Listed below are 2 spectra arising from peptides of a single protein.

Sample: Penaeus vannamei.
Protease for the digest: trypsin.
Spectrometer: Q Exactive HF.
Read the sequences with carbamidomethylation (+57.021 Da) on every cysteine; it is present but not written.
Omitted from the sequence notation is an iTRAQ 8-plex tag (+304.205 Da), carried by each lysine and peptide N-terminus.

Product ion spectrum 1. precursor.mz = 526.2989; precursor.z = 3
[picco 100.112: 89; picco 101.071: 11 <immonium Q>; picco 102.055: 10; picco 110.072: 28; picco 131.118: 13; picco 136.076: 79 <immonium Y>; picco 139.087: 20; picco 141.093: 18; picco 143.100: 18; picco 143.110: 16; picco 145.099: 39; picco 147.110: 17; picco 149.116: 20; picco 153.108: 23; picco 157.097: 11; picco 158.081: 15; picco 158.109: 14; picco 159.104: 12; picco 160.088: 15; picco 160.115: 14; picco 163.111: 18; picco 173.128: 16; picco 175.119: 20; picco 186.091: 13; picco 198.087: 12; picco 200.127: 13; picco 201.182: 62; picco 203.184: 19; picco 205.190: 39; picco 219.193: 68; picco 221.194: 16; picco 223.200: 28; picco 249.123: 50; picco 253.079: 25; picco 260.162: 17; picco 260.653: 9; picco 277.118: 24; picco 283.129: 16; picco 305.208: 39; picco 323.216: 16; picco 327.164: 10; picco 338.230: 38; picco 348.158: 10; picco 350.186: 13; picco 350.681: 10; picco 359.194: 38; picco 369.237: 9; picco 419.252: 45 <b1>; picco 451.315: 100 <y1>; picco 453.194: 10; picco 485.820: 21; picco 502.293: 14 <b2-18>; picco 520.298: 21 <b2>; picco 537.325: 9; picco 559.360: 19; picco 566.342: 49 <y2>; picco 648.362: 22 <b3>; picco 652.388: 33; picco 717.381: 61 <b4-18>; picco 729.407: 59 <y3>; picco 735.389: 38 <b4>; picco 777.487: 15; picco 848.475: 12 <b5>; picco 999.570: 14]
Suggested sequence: NTQSIYDK
Reliability: 99%

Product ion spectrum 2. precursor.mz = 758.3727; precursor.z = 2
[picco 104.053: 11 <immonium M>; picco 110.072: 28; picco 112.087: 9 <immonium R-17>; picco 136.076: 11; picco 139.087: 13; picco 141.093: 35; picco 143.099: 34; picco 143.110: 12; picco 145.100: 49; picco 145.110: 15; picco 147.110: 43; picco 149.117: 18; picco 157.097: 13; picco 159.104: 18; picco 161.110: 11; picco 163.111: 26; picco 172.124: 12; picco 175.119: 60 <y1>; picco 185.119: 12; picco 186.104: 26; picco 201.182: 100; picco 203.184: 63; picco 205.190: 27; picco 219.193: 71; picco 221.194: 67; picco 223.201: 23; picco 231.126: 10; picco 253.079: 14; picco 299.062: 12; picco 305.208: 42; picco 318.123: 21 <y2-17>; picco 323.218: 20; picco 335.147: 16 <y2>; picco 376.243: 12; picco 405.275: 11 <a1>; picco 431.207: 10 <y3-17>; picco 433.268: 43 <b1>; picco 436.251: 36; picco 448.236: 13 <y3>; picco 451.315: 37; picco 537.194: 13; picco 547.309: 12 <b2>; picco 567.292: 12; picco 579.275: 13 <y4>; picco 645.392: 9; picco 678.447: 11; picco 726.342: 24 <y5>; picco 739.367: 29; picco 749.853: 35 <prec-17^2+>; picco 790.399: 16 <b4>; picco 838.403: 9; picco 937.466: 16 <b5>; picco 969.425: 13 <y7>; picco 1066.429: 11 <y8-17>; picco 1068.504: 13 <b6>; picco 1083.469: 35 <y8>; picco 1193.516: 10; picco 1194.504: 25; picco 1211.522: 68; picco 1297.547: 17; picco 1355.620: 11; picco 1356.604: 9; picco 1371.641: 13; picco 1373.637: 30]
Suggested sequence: QNNEFMLCR
Reliability: 99%

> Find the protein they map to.
NADH dehydrogenase [ubiquinone] 1 alpha subcomplex subunit 8 (C7M84_012764, A0A423SXZ4).

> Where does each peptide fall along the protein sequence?
QNNEFMLCR (40-48), NTQSIYDK (104-111).

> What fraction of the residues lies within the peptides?
17/173 residues (10%).